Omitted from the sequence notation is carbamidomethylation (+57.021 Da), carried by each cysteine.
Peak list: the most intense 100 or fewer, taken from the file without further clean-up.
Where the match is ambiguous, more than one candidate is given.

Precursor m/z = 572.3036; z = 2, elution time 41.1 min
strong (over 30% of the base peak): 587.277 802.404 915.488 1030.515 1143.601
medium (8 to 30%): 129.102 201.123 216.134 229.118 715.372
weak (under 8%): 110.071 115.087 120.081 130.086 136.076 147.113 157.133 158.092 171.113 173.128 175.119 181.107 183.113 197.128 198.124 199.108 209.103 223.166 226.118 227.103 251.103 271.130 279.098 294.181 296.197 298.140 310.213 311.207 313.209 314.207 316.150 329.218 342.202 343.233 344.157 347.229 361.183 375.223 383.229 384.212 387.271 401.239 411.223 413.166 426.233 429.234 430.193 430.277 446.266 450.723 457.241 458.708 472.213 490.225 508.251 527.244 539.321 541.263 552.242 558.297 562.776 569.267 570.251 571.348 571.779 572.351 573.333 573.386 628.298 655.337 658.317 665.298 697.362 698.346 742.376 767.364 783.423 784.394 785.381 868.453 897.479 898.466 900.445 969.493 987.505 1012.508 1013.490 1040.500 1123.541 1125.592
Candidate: IDLSKPEGER
Probability: 99%
Precursor error: -0.4 ppm
Matched intensity: 86%
Backbone bonds with an ion: 8 of 9
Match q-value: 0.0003
Neutral mass: 1142.593 Da
Order not fixed by the main ion series: G8-E9
Matched peaks:
- 175.119: y1
- 361.183: y3
- 490.225: y4
- 587.277: y5
- 715.372: y6
- 802.404: y7
- 915.488: y8
- 1030.515: y9
- 229.118: b2
- 342.202: b3
- 429.234: b4
- 783.423: b7
- 969.493: b9
- 158.092: y1-NH3
- 344.157: y3-NH3
- 472.213: y4-H2O
- 569.267: y5-H2O
- 570.251: y5-NH3
- 697.362: y6-H2O
- 698.346: y6-NH3
- 784.394: y7-H2O
- 785.381: y7-NH3
- 897.479: y8-H2O
- 898.466: y8-NH3
- 1012.508: y9-H2O
- 1013.490: y9-NH3
- 411.223: b4-H2O
- 539.321: b5-H2O
- 201.123: a2
- 314.207: a3
- 401.239: a4
- 1143.601: p
- 198.124: internal-SK-H2O
- 199.108: internal-PE-CO
- 216.134: internal-SK
- 227.103: internal-PE
- 298.140: internal-DLS-H2O
- 311.207: internal-LSK-H2O
- 316.150: internal-DLS
- 329.218: internal-LSK
- 413.166: internal-PEGE

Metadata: The digestion used trypsin. The peptides were measured on Orbitrap Exploris 480.